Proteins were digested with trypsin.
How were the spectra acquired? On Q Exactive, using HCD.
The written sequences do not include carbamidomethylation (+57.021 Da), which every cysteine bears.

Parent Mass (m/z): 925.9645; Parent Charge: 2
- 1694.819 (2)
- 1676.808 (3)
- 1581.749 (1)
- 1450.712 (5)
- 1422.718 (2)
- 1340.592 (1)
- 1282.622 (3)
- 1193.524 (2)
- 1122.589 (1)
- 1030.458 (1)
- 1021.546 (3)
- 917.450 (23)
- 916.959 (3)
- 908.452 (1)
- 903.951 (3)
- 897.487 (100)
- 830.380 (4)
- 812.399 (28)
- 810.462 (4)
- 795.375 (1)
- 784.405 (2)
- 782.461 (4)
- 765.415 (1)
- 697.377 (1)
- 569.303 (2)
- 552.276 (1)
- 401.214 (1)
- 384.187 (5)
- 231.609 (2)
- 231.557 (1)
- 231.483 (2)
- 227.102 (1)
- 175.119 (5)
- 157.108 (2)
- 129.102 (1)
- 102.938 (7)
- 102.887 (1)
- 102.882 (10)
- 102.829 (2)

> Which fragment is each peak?
157.108  y1-H2O
175.119  y1
384.187  y3-NH3
401.214  y3
552.276  y5-NH3
569.303  y5
830.380  y7
916.959  precursor-H2O(2+)
917.450  precursor-NH3(2+)
1021.546  b8
1030.458  y9
1122.589  b9
1193.524  y10
1282.622  b10
1340.592  y11
1422.718  a12
1450.712  b12
1676.808  b14
1694.819  y14

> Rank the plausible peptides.
RLLQFYAETCPAPER
How sure: 99%

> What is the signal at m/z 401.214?
m/z 401.214, ion y3, the last 3 residues (PER), charge 1+.

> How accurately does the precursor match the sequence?
The calculated value is m/z 925.9645, and the resulting error is 0.0 ppm.

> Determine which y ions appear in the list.
y1, y3, y5, y7, y9, y10, y11 and y14.

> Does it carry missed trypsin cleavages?
The chain stayed uncut after R1, which makes 1.